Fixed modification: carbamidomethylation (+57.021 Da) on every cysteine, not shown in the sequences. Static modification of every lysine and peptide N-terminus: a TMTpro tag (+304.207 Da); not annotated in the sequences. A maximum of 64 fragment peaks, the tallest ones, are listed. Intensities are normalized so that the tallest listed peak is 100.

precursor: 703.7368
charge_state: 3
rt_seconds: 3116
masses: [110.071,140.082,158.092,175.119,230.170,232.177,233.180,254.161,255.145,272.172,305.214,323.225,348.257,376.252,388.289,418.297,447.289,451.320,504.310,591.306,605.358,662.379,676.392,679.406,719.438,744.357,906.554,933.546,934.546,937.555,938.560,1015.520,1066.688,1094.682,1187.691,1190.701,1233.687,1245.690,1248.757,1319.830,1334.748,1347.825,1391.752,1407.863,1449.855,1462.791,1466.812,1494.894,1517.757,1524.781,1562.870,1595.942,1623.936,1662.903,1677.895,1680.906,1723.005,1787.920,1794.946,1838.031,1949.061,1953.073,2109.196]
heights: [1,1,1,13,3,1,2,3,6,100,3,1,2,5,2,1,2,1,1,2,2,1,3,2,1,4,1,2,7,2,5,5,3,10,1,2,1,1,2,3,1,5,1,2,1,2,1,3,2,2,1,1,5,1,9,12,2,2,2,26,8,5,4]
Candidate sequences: {"AAGTGKPGVFEVDPR": "confident, 99%"}
Precursor error: +0.5 ppm
Cleavages seen: 13 of 14
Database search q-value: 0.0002
From protein: TNF receptor associated factor 7 (Traf7, A0A8I6AMJ5)
Location: 194-208
Species: Rattus norvegicus
Neutral mass: 2108.189 Da
Stretches of unproven order: P7-G8
Fragment assignments: 158.092 (y1-NH3), 175.119 (y1), 254.161 (y2-H2O), 255.145 (y2-NH3), 272.172 (y2), 305.214 (whole tag), 348.257 (a1), 376.252 (b1), 447.289 (b2), 504.310 (b3), 605.358 (b4), 662.379 (b5), 1015.520 (y9), 1066.688 (a6), 1094.682 (b6), 1248.757 (b8), 1319.830 (a9), 1347.825 (b9), 1494.894 (b10), 1595.942 (a11), 1623.936 (b11), 1662.903 (y13), 1723.005 (b12), 1838.031 (b13), 2109.196 (p)

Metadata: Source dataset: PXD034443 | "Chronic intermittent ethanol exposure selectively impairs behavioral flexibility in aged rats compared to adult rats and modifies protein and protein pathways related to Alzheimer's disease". The analysed material came from Rattus norvegicus. Experimental condition: material: hippocampus; time: aged (70 weeks old at start); tmt mix: ethanol gavage and water gavage rats; fraction: 6. Peptides were produced with trypsin as the protease. MS instrument: Q Exactive HF.